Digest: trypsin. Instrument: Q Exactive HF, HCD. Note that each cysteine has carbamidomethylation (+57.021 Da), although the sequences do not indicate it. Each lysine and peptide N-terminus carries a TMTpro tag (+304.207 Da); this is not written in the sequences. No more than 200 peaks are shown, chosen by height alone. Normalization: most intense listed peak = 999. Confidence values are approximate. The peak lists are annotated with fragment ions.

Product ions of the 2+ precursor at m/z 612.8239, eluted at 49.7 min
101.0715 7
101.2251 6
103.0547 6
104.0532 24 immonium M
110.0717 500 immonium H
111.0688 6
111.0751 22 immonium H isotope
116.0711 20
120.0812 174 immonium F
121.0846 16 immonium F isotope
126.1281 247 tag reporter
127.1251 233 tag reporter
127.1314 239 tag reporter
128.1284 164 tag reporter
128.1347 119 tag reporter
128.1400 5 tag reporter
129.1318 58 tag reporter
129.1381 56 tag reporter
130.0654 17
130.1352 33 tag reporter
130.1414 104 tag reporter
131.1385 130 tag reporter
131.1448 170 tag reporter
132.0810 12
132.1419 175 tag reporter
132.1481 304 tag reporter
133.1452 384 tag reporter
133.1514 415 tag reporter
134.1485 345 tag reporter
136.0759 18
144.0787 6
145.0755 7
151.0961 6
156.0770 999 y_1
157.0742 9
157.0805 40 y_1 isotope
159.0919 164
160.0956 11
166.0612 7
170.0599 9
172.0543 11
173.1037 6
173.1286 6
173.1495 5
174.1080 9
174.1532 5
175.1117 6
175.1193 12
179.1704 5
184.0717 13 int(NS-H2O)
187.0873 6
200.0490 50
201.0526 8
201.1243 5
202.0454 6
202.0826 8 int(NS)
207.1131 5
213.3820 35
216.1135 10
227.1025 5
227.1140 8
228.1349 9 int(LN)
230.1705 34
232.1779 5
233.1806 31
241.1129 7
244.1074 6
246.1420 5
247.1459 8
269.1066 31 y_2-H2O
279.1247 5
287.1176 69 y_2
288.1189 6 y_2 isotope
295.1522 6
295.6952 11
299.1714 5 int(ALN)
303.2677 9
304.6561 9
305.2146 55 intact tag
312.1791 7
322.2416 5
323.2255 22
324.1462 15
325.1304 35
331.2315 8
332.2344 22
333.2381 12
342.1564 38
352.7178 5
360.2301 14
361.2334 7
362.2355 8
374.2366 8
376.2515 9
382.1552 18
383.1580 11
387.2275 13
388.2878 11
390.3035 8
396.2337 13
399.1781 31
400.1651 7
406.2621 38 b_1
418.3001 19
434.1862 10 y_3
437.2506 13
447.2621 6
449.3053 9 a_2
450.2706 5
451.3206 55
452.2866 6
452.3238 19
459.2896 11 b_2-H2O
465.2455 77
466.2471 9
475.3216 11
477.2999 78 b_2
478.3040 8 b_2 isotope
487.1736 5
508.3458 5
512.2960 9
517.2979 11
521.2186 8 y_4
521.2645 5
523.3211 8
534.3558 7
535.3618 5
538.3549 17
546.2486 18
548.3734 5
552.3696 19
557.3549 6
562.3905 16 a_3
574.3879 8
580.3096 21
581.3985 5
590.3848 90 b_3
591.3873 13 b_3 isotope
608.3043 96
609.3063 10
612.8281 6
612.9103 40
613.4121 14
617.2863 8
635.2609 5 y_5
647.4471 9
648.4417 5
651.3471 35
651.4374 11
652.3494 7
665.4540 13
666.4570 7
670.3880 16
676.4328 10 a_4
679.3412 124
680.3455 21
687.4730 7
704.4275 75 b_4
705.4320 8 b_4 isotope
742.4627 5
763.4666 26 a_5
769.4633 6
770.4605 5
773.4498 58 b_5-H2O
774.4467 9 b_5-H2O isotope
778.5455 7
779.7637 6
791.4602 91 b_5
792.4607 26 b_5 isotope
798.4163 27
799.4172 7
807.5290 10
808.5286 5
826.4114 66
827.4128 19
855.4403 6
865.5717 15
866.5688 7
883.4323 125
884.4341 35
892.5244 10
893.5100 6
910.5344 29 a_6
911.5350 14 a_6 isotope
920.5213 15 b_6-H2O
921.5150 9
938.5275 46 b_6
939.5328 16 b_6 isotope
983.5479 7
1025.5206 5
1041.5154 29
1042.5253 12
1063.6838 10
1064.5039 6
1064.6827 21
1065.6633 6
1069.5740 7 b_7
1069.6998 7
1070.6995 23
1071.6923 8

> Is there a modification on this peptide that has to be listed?
Negative.

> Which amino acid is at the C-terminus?
H (histidine).

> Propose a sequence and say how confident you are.
TALNSFMH, 0.99

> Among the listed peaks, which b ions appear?
b1, b2, b3, b4, b5, b6 and b7.

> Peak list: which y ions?
y1, y2, y3, y4 and y5.